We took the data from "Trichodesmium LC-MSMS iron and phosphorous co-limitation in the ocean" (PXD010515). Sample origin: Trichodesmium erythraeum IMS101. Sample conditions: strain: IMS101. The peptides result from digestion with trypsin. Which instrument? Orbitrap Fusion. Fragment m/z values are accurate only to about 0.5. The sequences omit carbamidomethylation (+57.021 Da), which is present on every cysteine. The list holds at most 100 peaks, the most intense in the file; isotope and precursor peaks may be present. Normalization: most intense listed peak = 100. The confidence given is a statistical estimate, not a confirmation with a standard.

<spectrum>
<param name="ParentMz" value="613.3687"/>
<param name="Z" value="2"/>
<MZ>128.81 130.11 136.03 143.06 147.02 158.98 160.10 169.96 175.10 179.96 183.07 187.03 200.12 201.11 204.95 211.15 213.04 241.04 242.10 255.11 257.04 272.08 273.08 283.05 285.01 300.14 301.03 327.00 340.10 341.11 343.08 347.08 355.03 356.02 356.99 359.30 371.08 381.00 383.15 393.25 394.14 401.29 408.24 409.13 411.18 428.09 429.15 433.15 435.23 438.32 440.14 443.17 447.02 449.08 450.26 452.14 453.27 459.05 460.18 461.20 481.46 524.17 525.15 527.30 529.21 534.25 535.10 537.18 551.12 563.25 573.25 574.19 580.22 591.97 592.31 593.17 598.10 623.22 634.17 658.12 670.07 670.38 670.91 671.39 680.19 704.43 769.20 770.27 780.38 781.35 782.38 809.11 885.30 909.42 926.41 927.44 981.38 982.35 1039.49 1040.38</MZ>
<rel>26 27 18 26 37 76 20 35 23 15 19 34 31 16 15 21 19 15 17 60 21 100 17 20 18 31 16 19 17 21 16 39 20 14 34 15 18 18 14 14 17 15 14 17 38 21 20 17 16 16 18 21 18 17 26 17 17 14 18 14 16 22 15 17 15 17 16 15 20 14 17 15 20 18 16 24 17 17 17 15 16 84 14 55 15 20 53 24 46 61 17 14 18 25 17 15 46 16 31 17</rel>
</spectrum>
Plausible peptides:
1. WLQQPLLSLK, near certain
Chemical formula: C59H96N14O14; Calculated mass: 1224.7230 Da; Mass error: -0.2 ppm; Matched intensity: 20%; Bonds covered: 8 of 9; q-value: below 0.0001; Protein: DNA mismatch repair protein MutS (mutS, Q10YG4); Protein's organism: Trichodesmium erythraeum; Observed mass: 1224.723 Da; Stretches of unproven order: S8-L9
Peaks accounted for: 147.02 is y1, 242.10 is y2-18, 272.08 is a2, 300.14 is b2, 347.08 is y3, 411.18 is b3-17, 428.09 is b3, 460.18 is y4, 573.25 is y5, 670.38 is y6, 926.41 is y8, 1039.49 is y9, 1040.38 is y9 M+1